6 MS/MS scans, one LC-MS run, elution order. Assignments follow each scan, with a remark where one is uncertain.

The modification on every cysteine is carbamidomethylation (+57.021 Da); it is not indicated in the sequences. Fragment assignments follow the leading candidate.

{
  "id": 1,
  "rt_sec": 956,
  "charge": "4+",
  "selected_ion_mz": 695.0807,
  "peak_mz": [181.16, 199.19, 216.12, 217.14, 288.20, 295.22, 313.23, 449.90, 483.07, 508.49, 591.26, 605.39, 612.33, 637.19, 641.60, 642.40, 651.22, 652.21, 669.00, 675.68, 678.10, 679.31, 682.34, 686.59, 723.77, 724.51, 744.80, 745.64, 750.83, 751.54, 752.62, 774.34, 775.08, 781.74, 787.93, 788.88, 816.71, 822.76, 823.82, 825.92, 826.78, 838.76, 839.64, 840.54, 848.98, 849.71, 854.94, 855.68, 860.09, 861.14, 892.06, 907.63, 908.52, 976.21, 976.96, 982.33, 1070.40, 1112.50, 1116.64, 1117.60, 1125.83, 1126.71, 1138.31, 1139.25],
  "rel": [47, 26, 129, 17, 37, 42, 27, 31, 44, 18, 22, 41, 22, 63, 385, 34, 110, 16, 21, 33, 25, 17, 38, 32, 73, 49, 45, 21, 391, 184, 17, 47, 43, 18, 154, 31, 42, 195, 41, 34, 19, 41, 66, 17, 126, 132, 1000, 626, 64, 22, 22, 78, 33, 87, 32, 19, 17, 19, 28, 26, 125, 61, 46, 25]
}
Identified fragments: 216.12 -> b2 | 288.20 -> y2 | 295.22 -> b3-H2O | 313.23 -> b3 | 651.22 -> y17+++ | 750.83 -> y20+++ | 774.34 -> y14++ | 822.76 -> y22+++ | 848.98 -> y23-H2O+++ | 854.94 -> y23+++ | 907.63 -> y16++ | 976.21 -> y17++ | 1125.83 -> y20++
Plausible peptides:
1) SQPSQPSDHHETPPAAPDRNPQ[Deamidated]NIR [45%]
2) SQPSQPSDHHETPPAAPDRNPQN[Deamidated]IR [30%]
3) SQPSQPSDHHETPPAAPDRN[Deamidated]PQNIR [20%]
From protein: Neural cell adhesion molecule L1-like protein (CHL1, O00533)

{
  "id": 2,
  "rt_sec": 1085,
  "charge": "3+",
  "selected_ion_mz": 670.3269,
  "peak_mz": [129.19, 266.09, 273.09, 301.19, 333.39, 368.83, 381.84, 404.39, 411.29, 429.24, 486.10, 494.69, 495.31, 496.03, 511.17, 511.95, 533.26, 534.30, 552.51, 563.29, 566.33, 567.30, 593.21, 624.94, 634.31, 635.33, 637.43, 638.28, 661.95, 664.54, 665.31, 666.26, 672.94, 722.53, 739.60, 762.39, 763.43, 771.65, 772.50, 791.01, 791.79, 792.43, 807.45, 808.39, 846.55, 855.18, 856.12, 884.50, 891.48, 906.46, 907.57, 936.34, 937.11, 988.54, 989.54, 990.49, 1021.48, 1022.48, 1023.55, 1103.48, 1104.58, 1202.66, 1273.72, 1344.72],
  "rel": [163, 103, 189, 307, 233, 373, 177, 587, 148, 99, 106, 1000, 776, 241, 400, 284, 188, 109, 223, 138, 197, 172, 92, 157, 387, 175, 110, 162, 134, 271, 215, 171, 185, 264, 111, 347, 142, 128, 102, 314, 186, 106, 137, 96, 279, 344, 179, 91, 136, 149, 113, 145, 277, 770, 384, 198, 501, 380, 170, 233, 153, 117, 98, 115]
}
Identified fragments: 273.09 -> a2 | 301.19 -> b2 | 333.39 -> b5++ | 368.83 -> b6++ or y9+++ | 381.84 -> y6++ | 404.39 -> b7++ | 429.24 -> b3 | 494.69 -> y8++ | 511.17 -> b9++ | 552.51 -> y9++ | 563.29 -> y4 | 566.33 -> b4 | 634.31 -> y5 | 635.33 -> y5 isotope | 637.43 -> y11++ | 672.94 -> y12++ | 722.53 -> y13++ | 762.39 -> y6 | 763.43 -> y6 isotope | 791.01 -> y14++ | 807.45 -> b7 | 855.18 -> y15++ | 891.48 -> y7 | 906.46 -> b8 | 936.34 -> y16++ | 988.54 -> y8 | 989.54 -> y8 isotope | 1021.48 -> b9 | 1022.48 -> b9 isotope | 1103.48 -> y9 | 1104.58 -> y9 isotope | 1202.66 -> y10 | 1273.72 -> y11 | 1344.72 -> y12
Plausible peptides:
1) HYQHVAAVDPEKAQQ[Deamidated]MR [55%]
2) HYQHVAAVDPEKAQ[Deamidated]QMR [40%]
From protein: Amyloid beta precursor like protein 1 (APLP1, P51693)

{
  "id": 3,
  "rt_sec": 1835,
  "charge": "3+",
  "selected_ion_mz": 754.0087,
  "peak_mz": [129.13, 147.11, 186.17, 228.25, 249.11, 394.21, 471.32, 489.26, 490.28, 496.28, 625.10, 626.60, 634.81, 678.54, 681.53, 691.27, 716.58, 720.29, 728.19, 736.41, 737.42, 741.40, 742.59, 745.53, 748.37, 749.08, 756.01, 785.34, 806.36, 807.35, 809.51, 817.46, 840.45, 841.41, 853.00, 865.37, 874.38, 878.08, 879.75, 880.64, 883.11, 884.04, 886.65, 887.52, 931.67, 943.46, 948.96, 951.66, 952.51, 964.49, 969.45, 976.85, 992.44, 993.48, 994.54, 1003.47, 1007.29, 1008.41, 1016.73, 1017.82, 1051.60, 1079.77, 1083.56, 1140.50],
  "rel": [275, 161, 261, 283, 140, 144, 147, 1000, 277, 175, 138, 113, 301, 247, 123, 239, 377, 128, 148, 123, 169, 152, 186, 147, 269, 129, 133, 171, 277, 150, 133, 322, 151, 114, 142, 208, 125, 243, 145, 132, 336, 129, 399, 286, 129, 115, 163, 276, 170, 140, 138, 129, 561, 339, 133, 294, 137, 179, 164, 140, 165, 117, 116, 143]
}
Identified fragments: 129.13 -> y1-H2O | 147.11 -> y1 | 228.25 -> b2 | 489.26 -> y5 | 490.28 -> y5 isotope | 496.28 -> b4 | 634.81 -> b11++ | 691.27 -> y7 | 716.58 -> y19+++ | 785.34 -> b13++ | 806.36 -> y8 | 807.35 -> y8 isotope | 817.46 -> y15++ | 883.11 -> y16++ | 886.65 -> b15++ | 951.66 -> y17++ | 969.45 -> b8 | 992.44 -> y9 | 993.48 -> y9 isotope | 1007.29 -> b18++ | 1083.56 -> b9 | 1140.50 -> b10
Plausible peptides:
1) LNMHMN[Deamidated]VQNGKWDSDPSGTK [40%]
2) LNMHMNVQ[Deamidated]NGKWDSDPSGTK [30%]
3) LNMHMNVQN[Deamidated]GKWDSDPSGTK [25%]
From protein: Amyloid-beta precursor protein (APP, P05067)

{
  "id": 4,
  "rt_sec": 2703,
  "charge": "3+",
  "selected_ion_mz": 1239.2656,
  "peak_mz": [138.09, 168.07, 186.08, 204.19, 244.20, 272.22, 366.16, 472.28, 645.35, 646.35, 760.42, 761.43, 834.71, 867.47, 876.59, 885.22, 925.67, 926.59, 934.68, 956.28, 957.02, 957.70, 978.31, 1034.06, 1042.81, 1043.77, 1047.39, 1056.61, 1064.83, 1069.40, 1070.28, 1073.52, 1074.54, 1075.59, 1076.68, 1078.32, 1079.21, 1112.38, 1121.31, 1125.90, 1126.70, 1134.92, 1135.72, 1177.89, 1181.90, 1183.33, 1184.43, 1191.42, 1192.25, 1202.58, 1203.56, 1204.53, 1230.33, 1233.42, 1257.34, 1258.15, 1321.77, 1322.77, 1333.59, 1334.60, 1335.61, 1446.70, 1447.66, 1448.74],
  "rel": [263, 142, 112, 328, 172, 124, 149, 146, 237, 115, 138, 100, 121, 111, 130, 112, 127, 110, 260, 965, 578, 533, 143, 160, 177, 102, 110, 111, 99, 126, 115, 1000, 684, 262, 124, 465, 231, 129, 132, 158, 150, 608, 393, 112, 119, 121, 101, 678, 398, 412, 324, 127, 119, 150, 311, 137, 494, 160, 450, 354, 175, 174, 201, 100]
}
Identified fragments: 244.20 -> a3 | 272.22 -> y2 or b3 | 472.28 -> b5 | 645.35 -> y6 | 646.35 -> y6 isotope | 760.42 -> y7 | 978.31 -> b18++ | 1034.06 -> b19-H2O++ | 1073.52 -> y10 | 1074.54 -> y10 isotope | 1078.32 -> b20++ | 1134.92 -> b21++ | 1191.42 -> b22++ | 1202.58 -> y11 | 1203.56 -> y11 isotope | 1257.34 -> b23++ | 1321.77 -> b24++ | 1333.59 -> y12 | 1334.60 -> y12 isotope | 1446.70 -> y13
Plausible peptides:
1) TGLEAISN[Deamidated]HKETEEKTVSEALLMEPTDDGNTTPR with an M+1 precursor [80%]
2) TGLEAISNHKETEEKTVSEALLMEPTDDGNTTPR with an M+2 precursor [10%]
From protein: SPARC-like protein 1 (SPARCL1, Q14515)

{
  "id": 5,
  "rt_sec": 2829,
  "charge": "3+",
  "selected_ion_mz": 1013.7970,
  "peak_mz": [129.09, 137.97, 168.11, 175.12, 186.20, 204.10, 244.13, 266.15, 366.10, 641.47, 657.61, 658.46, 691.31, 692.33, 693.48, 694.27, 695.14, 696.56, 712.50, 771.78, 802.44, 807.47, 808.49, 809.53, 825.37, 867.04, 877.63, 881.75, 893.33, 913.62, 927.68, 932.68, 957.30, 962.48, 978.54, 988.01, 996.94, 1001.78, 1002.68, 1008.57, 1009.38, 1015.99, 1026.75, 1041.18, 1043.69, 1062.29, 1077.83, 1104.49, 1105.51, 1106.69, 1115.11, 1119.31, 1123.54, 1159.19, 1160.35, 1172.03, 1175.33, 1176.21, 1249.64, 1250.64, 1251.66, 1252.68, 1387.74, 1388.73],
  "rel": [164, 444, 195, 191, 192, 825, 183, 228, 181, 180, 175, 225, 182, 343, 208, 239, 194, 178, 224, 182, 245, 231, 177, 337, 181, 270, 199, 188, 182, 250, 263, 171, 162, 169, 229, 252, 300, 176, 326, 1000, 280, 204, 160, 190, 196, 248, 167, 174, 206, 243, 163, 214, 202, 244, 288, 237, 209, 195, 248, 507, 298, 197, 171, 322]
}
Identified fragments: -
Plausible peptides: no confident match

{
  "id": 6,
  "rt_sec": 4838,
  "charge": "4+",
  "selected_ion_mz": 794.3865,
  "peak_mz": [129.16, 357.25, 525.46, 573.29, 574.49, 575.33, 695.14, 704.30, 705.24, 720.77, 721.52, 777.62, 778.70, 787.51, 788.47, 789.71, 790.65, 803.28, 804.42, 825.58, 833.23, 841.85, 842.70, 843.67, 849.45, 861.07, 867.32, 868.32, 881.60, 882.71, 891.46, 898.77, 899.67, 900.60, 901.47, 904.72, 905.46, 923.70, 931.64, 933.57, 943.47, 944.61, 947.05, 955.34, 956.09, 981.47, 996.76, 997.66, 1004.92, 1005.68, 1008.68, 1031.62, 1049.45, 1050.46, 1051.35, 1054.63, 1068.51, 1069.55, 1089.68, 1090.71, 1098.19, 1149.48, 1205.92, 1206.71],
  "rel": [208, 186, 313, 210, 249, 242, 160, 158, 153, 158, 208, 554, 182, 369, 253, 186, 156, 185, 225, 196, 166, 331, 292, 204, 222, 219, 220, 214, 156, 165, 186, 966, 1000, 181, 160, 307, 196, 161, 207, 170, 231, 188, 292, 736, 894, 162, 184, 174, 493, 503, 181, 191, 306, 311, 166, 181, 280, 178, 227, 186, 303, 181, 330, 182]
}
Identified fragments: 573.29 -> y5 | 704.30 -> b6 | 777.62 -> y13++ | 841.85 -> y14++ | 867.32 -> b7 | 898.77 -> y15++ | 931.64 -> y8 | 933.57 -> b24+++ | 955.34 -> y16++ | 1004.92 -> y17++ | 1049.45 -> b9-H2O | 1068.51 -> y9 | 1069.55 -> y9 isotope | 1098.19 -> y19++
Plausible peptides:
1) MPCAEDYLSVVLNQ[Deamidated]LCVLHEKTPVSDR [70%]
2) MPCAEDYLSVVLN[Deamidated]QLCVLHEKTPVSDR [20%]
From protein: Albumin (ALB, P02768)

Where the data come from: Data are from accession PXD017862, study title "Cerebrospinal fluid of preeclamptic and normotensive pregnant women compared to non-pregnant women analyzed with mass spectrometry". The sample under study is from Homo sapiens. Sample details: material: cerebrospinal fluid. Digestion of the proteins employed trypsin. These are HCD spectra acquired on Orbitrap Fusion Lumos. Expect fragment mass errors of up to 0.5 m/z.